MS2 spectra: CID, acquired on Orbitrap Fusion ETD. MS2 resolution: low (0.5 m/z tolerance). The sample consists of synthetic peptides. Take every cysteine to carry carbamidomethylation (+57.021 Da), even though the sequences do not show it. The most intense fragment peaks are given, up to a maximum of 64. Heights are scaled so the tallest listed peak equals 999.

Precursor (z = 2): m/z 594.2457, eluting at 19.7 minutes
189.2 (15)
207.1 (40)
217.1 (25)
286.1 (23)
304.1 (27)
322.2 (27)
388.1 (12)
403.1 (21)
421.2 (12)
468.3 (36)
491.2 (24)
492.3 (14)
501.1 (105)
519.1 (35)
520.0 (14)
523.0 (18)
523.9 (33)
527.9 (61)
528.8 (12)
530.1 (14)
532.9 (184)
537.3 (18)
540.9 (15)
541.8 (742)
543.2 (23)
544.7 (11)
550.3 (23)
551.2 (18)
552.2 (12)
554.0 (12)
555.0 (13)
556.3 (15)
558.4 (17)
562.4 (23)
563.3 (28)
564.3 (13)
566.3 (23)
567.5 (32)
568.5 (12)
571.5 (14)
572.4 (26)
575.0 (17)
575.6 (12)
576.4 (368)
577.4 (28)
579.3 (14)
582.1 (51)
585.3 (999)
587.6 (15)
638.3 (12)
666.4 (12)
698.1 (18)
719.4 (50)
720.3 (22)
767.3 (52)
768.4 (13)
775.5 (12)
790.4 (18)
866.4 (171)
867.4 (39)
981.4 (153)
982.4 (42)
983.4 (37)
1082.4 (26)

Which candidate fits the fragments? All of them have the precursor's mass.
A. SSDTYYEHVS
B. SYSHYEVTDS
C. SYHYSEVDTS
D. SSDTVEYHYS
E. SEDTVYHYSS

C, peptide SYHYSEVDTS.

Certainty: 99%
Fragment matches: 585.3 precursor-H2O++, 541.8 b9++ or y9-H2O++, 532.9 b9-H2O++, 866.4 b7, 981.4 b8, 767.3 b6, 982.4 b8 isotope, 207.1 y2, 867.4 b7 isotope, 304.1 y3-H2O, 322.2 y3, 550.3 y5, 403.1 y4-H2O, 768.4 b6 isotope